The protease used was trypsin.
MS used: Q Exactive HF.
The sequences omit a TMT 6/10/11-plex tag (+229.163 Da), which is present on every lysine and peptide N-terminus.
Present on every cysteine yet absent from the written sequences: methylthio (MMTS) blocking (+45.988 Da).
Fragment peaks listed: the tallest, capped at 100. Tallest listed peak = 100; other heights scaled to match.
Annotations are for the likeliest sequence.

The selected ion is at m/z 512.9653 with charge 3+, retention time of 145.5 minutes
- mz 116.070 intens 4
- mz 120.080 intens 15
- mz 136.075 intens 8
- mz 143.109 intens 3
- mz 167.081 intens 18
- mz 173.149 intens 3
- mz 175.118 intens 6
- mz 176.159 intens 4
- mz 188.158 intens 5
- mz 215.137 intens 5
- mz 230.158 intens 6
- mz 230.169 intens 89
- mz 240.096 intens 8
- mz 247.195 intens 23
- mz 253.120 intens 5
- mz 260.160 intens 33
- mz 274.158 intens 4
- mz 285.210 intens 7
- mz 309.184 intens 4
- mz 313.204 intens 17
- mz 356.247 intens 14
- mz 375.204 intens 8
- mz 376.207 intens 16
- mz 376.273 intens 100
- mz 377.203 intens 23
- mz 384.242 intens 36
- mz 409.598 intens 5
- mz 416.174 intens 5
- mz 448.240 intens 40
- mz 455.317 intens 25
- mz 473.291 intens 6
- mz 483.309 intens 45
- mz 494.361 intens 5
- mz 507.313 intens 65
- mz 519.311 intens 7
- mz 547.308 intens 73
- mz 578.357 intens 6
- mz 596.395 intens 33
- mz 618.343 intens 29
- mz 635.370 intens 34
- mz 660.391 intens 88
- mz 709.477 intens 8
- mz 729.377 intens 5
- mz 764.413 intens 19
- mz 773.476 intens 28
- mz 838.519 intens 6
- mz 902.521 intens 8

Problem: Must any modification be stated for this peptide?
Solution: Yes, report oxidation on M1.

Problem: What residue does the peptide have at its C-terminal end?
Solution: That is lysine (K).

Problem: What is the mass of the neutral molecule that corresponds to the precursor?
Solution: That works out to 1535.874 Da: (m/z − 1.00728) × 3.

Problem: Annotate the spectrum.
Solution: 376.273 (y1 +K); 507.313 (y2 +M); 635.370 (y3 +Q); 764.413 (y4 +E); 377.203 (b1 +M[+15.9949]); 448.240 (b2 +A); 547.308 (b3 +V); 660.391 (b4 +L); 773.476 (b5 +L); 902.521 (b6 +E); 618.343 (y3-NH3); 384.242 (b2-CH4SO); 483.309 (b3-CH4SO); 596.395 (b4-CH4SO); 709.477 (b5-CH4SO); 838.519 (b6-CH4SO); 519.311 (a3); 230.169 (cleaved tag)

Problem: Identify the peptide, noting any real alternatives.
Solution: M[+15.9949]AVLLEQMK
Chance of being right: 99%

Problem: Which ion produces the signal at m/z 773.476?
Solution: m/z 773.476 is due to b5, that is, the first 5 residues (MAVLL), charge 1+.

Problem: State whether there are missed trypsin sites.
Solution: No, none.

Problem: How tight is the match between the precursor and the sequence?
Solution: Using the theoretical m/z of 512.9680, one obtains an error of -5.2 ppm.